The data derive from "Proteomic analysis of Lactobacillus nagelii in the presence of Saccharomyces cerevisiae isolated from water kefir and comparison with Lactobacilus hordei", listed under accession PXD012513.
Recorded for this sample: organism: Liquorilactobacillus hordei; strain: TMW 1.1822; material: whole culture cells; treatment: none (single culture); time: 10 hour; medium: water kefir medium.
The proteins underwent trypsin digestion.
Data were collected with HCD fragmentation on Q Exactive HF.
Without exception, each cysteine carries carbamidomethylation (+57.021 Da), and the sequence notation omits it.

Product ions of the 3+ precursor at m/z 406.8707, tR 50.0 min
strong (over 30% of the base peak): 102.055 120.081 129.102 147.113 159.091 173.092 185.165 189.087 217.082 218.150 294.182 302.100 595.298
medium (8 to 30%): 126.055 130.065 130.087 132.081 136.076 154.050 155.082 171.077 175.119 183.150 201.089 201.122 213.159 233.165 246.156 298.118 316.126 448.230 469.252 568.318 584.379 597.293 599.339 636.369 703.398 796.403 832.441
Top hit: AEWEELKDAK 0.99
Chemical formula: C54H83N13O19; Calculated mass: 1217.5928 Da; Share of listed intensity explained: 41%; Cleavages seen: 5 of 9; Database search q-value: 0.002; Organism: Liquorilactobacillus hordei; Neutral mass: 1217.590 Da; Order not shown by the fragments: A1-E2, E5-D8
Peak annotations:
immonium E 102.055
y1-H2O 129.102
y1-NH3 130.087
y1 147.113
immonium W 159.091
a2 173.092
b2 201.089
y2-NH3 201.122
y2 218.150
y6 703.398
y7 832.441